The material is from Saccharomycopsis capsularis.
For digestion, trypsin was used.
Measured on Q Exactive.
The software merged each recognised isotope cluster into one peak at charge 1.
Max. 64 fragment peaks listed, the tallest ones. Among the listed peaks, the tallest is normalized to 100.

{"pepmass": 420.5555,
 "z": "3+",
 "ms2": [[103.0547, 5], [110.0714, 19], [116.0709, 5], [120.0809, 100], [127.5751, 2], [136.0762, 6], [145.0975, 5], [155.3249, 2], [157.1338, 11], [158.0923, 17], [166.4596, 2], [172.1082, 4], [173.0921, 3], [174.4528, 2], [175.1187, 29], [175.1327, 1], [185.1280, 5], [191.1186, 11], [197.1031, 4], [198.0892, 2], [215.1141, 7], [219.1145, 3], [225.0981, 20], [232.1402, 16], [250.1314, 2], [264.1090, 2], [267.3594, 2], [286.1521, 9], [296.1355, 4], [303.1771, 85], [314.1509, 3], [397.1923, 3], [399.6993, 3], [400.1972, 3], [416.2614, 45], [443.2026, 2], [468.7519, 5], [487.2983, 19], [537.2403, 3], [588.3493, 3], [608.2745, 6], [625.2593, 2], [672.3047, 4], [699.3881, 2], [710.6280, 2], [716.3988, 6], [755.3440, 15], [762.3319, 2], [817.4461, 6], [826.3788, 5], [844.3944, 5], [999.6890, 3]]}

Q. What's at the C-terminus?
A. Arginine (R).

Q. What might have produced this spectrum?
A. {"FASHTGATAIAGR": "firm"}

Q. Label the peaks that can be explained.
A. 120.08 [Imm-F]; 303.18 [y3]; 416.26 [y4]; 175.12 [y1]; 225.10 [internal-SH]; 487.30 [y5]; 110.07 [Imm-H]; 158.09 [y1-NH3]; 232.14 [y2]; 755.34 [b8-H2O]; 157.13 [internal-AI-CO]; 191.12 [a2]; 286.15 [y3-NH3]; 215.11 [y2-NH3]; 716.40 [y8]; 817.45 [y9]; 826.38 [b9-H2O]; 145.10 [internal-AT-CO]; 468.75 [y10-H2O++]; 185.13 [internal-AI]; 844.39 [b9]; 672.30 [b7]; 197.10 [internal-SH-CO]; 296.14 [internal-ASH]; 588.35 [y6]; 219.11 [b2]; 173.09 [internal-AT]; 443.20 [b4]

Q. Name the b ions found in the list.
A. b2, b4, b7 and b9.